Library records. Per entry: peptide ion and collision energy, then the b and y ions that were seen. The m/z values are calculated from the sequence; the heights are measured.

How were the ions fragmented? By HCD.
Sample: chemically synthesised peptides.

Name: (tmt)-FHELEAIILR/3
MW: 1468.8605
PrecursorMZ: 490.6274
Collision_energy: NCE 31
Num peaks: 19
175.119 20 y1
257.652 39 b2^2
288.203 10 y2
322.174 100 b3^2
377.239 26 b1
378.716 33 b4^2
401.287 33 y3
443.237 41 b5^2
478.756 26 b6^2
514.298 70 b2
514.371 34 y4
585.408 82 y5
643.340 59 b3
714.451 96 y6
756.424 8 b4
827.535 38 y7
885.467 8 b5
956.578 12 y8
1069.588 3 b7

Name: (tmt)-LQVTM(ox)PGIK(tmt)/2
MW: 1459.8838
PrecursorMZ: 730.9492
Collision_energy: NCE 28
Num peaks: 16
343.254 54 b1
376.276 52 y1
471.313 45 b2
489.360 4 y2
546.381 4 y3
559.826 3 y8^2
570.381 41 b3
643.434 100 y4
671.429 31 b4
790.469 7 y5
818.464 27 b5
891.517 14 y6
972.539 1 b7
990.586 8 y7
1085.623 6 b8
1118.644 8 y8

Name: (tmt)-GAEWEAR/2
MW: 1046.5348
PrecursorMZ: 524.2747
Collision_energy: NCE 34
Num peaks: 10
175.119 30 y1
246.156 100 y2
287.192 3 b1
358.229 4 b2
487.271 18 b3
561.278 8 y4
673.351 9 b4
761.358 1 y6
802.393 25 b5
873.430 5 b6

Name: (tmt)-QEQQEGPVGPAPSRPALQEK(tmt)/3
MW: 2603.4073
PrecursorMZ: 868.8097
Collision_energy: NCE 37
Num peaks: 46
358.229 100 b1
376.276 91 y1
457.779 12 y6^2
487.271 94 b2
505.318 49 y2
535.830 6 y7^2
579.346 2 y8^2
615.330 63 b3
627.872 32 y9^2
633.377 33 y3
663.391 4 y10^2
711.917 27 y11^2
740.428 54 y12^2
743.389 56 b4
746.461 18 y4
789.962 4 y13^2
817.498 8 y5
838.488 32 y14^2
845.939 29 b14^2
866.999 100 y15^2
872.431 76 b5
894.466 2 b15^2
914.551 88 y6
929.453 74 b6
929.984 5 b16^2
931.520 25 y16^2
986.526 8 b17^2
995.550 20 y17^2
1026.505 7 b7
1050.555 12 b18^2
1059.579 22 y18^2
1070.652 2 y7
1115.077 17 b19^2
1124.100 45 y19^2
1125.574 36 b8
1182.595 23 b9
1254.737 13 y9
1325.774 6 y10
1350.685 13 b11
1422.827 9 y11
1479.848 16 y12
1534.770 2 b13
1578.917 7 y13
1690.871 1 b14
1732.991 6 y15
1862.033 2 y16

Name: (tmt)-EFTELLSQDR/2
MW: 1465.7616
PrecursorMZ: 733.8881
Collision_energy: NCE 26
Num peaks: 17
175.119 100 y1
290.146 4 y2
359.213 49 b1
418.204 5 y3
505.237 11 y4
506.281 18 b2
607.329 10 b3
618.321 10 y5
731.405 32 y6
736.371 42 b4
849.456 42 b5
860.447 11 y7
961.495 23 y8
962.540 46 b6
1049.572 17 b7
1108.563 42 y9
1292.657 75 b9

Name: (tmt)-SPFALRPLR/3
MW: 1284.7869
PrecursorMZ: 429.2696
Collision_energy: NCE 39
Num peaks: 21
175.119 81 y1
193.132 10 y3^2
271.182 6 y4^2
288.203 6 y2
317.202 100 b1
327.724 5 y5^2
363.243 7 y6^2
385.256 85 y3
414.255 5 b2
436.777 7 y7^2
451.276 22 b6^2
485.303 62 y8^2
499.803 6 b7^2
556.345 12 b8^2
561.323 63 b3
632.361 50 b4
654.441 2 y5
725.478 2 y6
745.445 6 b5
872.547 2 y7
969.599 2 y8

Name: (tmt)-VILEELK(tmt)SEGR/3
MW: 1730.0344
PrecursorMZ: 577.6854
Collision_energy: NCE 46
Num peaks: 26
175.119 54 y1
232.140 75 y2
329.239 100 b1
361.183 8 y3
403.240 3 y5^2
442.323 76 b2
448.215 20 y4
459.782 14 y6^2
524.303 8 y7^2
555.407 41 b3
588.825 4 y8^2
642.421 6 b7^2
645.367 11 y9^2
684.449 42 b4
685.937 3 b8^2
701.909 12 y10^2
750.458 2 b9^2
778.969 5 b10^2
805.473 6 y5
813.492 37 b5
918.557 9 y6
926.576 12 b6
1047.600 7 y7
1176.642 11 y8
1289.726 10 y9
1402.810 11 y10

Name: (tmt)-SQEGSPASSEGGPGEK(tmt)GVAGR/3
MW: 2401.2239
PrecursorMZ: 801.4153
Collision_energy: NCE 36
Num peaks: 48
175.119 23 y1
232.140 12 y2
303.178 15 y3
317.202 29 b1
402.246 4 y4
408.766 42 y6^2
445.261 22 b2
459.267 19 y5
473.288 4 y7^2
501.798 2 y8^2
550.325 36 y9^2
574.303 38 b3
578.835 24 y10^2
607.346 100 y11^2
631.325 22 b4
671.867 11 y12^2
715.383 15 y13^2
718.357 92 b5
758.899 16 y14^2
794.418 3 y15^2
815.410 2 b6
816.525 9 y6
842.944 58 y16^2
886.447 37 b7
914.971 44 y18^2
972.489 11 b16^2
973.479 18 b8
979.492 20 y19^2
1001.000 9 b17^2
1002.589 5 y8
1043.522 17 y20^2
1050.534 10 b18^2
1060.511 10 b9
1086.053 8 b19^2
1099.642 16 y9
1114.563 40 b20^2
1156.664 8 y10
1189.553 30 b10
1213.685 22 y11
1246.575 10 b11
1303.596 15 b12
1342.728 6 y12
1429.760 8 y13
1457.671 1 b14
1516.792 7 y14
1586.713 6 b15
1684.882 9 y16
1828.935 2 y18

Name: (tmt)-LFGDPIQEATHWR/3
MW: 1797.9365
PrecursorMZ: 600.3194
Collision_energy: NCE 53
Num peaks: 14
175.119 30 y1
249.632 3 y3^2
300.156 1 y4^2
343.254 63 b1
361.198 18 y2
490.323 27 b2
498.257 7 y3
547.344 30 b3
599.305 4 y4
662.371 100 b4
670.342 6 y5
759.424 3 b5
799.385 3 y6
927.443 2 y7

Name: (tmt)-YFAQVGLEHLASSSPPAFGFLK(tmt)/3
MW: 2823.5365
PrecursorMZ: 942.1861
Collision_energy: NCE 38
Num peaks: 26
376.276 54 y1
393.234 11 b1
489.360 29 y2
504.808 13 y7^2
540.302 11 b2
553.334 45 y8^2
611.339 15 b3
636.428 16 y3
637.840 100 b9^2
693.450 38 y4
729.901 28 b11^2
739.398 38 b4
773.417 9 b12^2
816.933 3 b13^2
838.466 30 b5
840.518 28 y5
895.488 39 b6
911.555 13 y6
1008.572 53 b7
1105.661 57 y8
1137.614 73 b8
1192.693 9 y9
1274.673 7 b9
1279.725 7 y10
1366.757 6 y11
1437.794 9 y12

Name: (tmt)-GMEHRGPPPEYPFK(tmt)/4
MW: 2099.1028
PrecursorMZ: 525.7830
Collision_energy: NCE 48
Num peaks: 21
280.816 18 b5^3
287.192 11 b1
299.824 26 b6^3
310.702 18 y3^2
332.175 27 b7^3
342.670 3 b4^2
364.525 6 b8^3
376.276 100 y1
418.232 16 b2
420.721 17 b5^2
449.232 50 b6^2
497.758 12 b7^2
505.281 2 y6^2
523.344 85 y2
546.285 16 b8^2
547.275 25 b3
594.811 5 b9^2
620.397 33 y3
659.332 9 b10^2
684.334 9 b4
840.435 2 b5

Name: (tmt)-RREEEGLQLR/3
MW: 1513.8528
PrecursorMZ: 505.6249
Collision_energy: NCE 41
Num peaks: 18
175.119 100 y1
271.690 27 b2^2
288.203 11 y2
336.211 5 b3^2
358.208 6 y6^2
386.271 4 b1
400.732 18 b4^2
416.262 15 y3
465.254 10 b5^2
493.764 28 b6^2
529.346 5 y4
550.307 35 b7^2
565.302 8 y9^2
586.367 43 y5
614.336 36 b8^2
715.410 23 y6
844.452 14 y7
973.495 15 y8